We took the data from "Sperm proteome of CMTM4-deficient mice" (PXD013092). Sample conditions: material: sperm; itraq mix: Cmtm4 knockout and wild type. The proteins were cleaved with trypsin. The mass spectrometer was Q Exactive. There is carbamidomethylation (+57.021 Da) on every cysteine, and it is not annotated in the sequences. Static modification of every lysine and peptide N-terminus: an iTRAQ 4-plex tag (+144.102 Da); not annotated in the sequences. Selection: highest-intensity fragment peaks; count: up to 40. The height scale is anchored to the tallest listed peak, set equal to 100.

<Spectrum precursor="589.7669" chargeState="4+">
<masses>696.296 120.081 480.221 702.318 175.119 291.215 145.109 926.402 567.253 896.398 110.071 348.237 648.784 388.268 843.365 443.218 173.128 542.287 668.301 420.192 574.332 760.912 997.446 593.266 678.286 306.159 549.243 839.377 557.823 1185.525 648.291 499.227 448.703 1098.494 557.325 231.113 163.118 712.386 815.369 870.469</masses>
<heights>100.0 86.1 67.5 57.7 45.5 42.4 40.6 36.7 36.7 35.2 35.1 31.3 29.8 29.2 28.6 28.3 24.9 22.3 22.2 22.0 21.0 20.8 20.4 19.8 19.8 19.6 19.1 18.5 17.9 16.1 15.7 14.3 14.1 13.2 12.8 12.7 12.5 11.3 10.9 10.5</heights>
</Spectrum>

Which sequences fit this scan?
YGDSEFTVQSTTGHCVHMR, 99%

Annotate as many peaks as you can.
imm. H (110.071), imm. F (120.081), tag ion (145.109), y1 (175.119), y2 (306.159), y6(2+) (420.192), y3 (443.218), y7(2+) (448.703), b3 (480.221), y8(2+) (499.227), y4 (542.287), b4-18 (549.243), b4 (567.253), y10(2+) (593.266), y11-18(2+) (648.291), y11-17(2+) (648.784), a5 (668.301), b5-18 (678.286), b5 (696.296), y5 (702.318), a6 (815.369), y6 (839.377), b6 (843.365), y7 (896.398), b7-18 (926.402), y8 (997.446), y9 (1098.494), y10 (1185.525)